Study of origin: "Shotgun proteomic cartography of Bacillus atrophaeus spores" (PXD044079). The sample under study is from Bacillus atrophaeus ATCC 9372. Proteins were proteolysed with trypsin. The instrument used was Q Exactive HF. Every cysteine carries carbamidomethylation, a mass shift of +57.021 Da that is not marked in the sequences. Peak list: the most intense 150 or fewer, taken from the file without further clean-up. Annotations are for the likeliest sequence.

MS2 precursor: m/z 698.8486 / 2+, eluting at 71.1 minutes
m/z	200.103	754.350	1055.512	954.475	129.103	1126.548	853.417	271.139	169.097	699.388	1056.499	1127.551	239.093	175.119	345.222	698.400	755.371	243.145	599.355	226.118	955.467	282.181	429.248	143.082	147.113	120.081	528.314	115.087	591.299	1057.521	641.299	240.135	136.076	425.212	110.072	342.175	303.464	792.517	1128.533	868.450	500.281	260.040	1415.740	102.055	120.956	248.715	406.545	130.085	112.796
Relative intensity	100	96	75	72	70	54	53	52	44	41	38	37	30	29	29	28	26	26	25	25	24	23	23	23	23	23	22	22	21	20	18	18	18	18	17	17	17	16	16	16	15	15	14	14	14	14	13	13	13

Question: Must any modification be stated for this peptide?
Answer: Modifications to report: none.

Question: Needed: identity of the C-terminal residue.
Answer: Arginine, i.e. R.

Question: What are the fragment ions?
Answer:
- 175.12: y1
- 345.22: y3
- 591.30: y5
- 754.35: y6
- 853.42: y7
- 954.48: y8
- 1055.51: y9
- 1126.55: y10
- 143.08: b2
- 200.10: b3
- 271.14: b4
- 342.18: b5
- 425.21: b6-H2O
- 115.09: a2
- 243.15: a4
- 136.08: immonium Y
- 1127.55: y10 iso1

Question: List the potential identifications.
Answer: AAGAATTVYMDVAR
Assignment confidence: near certain, 99%
Other possibilities: none

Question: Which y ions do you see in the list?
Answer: y1, y3, y5, y6, y7, y8, y9 and y10.